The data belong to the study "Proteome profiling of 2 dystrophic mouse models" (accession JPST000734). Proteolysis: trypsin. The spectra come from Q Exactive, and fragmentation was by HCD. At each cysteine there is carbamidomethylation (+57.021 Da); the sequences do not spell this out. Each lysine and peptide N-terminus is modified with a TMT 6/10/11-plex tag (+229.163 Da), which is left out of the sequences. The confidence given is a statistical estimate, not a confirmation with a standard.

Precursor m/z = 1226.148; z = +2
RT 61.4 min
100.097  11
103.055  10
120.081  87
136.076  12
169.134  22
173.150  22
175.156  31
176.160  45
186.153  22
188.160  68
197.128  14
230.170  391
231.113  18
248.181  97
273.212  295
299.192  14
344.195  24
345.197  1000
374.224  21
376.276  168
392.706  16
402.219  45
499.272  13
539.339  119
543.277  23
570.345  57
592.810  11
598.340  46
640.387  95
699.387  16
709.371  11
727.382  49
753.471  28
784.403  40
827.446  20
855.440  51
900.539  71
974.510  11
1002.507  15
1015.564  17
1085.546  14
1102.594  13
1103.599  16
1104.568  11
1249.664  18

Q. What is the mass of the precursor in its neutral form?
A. Neutral mass: 2450.281 Da; formula: (m/z − 1.00728) × 2.

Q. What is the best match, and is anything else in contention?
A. N[+0.9840]GPVEGAFTVFSDFLTYK, 0.99

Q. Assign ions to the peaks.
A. 120.081 immonium F | 136.076 immonium Y | 169.134 PV-28 internal | 197.128 PV internal | 230.170 tag ion | 345.197 b(1) | 374.224 a(2) | 376.276 y(1) | 402.219 b(2) | 499.272 b(3) | 539.339 y(2) | 570.345 a(4) | 598.340 b(4) | 640.387 y(3) | 699.387 a(5) | 709.371 b(5)-18 | 727.382 b(5) | 753.471 y(4) | 784.403 b(6) | 827.446 a(7) | 855.440 b(7) | 900.539 y(5) | 974.510 a(8) | 1002.507 b(8) | 1015.564 y(6) | 1085.546 b(9)-18 | 1102.594 y(7) | 1103.599 y(7) iso1 | 1249.664 y(8)

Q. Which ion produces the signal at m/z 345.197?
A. You are looking at b(1) at m/z 345.197, which corresponds to the first residue (N), charge 1+.

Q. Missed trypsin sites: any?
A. Zero.